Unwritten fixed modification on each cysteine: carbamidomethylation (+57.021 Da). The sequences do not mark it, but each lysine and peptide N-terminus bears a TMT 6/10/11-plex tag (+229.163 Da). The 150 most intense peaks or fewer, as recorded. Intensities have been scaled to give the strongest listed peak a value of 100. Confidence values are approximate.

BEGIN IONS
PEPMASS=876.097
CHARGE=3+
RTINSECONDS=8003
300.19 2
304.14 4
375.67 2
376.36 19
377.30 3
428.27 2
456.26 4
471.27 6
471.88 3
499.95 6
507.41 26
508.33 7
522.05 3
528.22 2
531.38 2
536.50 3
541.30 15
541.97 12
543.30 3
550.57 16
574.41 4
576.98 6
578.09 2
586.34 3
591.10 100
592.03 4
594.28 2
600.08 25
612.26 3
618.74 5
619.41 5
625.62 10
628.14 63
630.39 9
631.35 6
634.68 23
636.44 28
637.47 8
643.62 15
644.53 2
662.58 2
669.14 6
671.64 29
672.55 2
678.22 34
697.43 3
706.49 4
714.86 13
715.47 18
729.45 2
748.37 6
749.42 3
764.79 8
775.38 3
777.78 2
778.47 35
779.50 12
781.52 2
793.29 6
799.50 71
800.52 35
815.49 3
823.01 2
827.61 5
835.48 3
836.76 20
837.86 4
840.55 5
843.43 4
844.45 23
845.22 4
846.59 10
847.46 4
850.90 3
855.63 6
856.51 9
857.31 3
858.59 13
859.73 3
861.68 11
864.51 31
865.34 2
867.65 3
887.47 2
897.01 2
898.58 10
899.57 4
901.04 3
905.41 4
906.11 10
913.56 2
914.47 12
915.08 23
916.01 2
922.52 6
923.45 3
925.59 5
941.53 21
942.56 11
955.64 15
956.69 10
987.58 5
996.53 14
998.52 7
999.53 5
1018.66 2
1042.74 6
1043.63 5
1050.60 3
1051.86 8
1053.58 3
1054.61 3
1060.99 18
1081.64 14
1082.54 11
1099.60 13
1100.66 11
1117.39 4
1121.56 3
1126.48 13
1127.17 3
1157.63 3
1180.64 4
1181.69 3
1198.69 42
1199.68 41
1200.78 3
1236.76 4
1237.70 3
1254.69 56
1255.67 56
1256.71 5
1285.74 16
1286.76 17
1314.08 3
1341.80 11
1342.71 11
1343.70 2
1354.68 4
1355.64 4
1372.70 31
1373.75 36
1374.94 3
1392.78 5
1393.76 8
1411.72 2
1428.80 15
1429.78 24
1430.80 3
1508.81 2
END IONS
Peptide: DTQGFYGTVSSPDSGVYEMK
Confidence in the match: almost certain
PTMs: only the fixed ones
Bond coverage: 14 of 19
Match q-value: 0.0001
From protein: Protein mono-ADP-ribosyltransferase PARP14 (PARP14, Q460N5)
Protein's organism: Homo sapiens
Observed mass: 2625.269 Da
Order not fixed by the main ion series: D1-Q3, G4-F5, G7-T8, D13-S14
Peak assignments: 799.50 is y4; 628.14 is y9++; 1254.69 is y9; 1255.67 is y9 M+1; 1198.69 is b9; 800.52 is y4 M+1; 778.47 is b5; 678.22 is b11-H2O++; 1372.70 is b11; 671.64 is y10++; 636.44 is y3; 507.41 is y2; 941.53 is b6; 836.76 is b14++; 376.36 is y1; 1285.74 is b10; 1428.80 is y11; 643.62 is b10++; 955.64 is y6; 1081.64 is b8-H2O; 714.86 is y11++; 1099.60 is b8; 914.47 is b16++; 779.50 is b5 M+1; 1100.66 is b8 M+1; 942.56 is b6 M+1; 1342.71 is y10 M+1; 1341.80 is y10; 898.58 is y5; 956.69 is y6 M+1; 637.47 is y3 M+1; 764.79 is y12++; 508.33 is y2 M+1; 899.57 is y5 M+1; 1180.64 is b9-H2O; 574.41 is b3; 1354.68 is b11-H2O; 1355.64 is b11-H2O M+1; 377.30 is y1 M+1; 1157.63 is y8; 428.27 is b2-H2O; 781.52 is y4-H2O

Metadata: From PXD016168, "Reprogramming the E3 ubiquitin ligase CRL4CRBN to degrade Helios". Organism: Homo sapiens. Experimental condition: run type: fraction series; strain: Jurkat; material: cells; health: T-cell acute lymphoblastic leukemia cell line; time: 4 hours; tmt channels: vehicle (DMSO) x3, ALV1 1 µM, ALV2 1 µM; fraction: 21. Digest: trypsin. Measured on Orbitrap Fusion Lumos (CID). Fragment tolerance: 0.5 m/z.